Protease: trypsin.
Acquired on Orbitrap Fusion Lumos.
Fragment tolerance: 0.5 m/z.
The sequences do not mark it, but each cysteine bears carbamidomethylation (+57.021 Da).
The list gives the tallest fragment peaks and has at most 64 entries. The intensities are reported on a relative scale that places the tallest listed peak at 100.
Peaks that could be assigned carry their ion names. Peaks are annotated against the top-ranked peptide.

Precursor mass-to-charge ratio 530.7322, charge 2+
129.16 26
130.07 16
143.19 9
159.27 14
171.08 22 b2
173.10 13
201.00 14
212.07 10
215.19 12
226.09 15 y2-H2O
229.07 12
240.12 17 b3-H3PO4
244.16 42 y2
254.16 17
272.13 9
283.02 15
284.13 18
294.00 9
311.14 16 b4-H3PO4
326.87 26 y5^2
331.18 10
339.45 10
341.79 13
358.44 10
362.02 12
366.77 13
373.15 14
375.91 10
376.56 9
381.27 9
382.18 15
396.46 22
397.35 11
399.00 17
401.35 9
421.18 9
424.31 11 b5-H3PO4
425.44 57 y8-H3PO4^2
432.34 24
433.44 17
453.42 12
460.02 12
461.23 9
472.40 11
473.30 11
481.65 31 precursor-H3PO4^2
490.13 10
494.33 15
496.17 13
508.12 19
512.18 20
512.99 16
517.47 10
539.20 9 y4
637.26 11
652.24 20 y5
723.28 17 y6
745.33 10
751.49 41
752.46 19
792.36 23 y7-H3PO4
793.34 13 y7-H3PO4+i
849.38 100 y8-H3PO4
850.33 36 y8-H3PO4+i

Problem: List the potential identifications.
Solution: IGS[Phospho]ALNT[Phospho]PK (firm, 99%)

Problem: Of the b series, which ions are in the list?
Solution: b2.

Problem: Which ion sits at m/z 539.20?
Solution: That peak, m/z 539.20, is y4: the last 4 residues (NTPK), charge 1+.

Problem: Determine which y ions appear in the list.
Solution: y2, y4, y5 and y6.

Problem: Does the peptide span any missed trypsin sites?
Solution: No site was missed.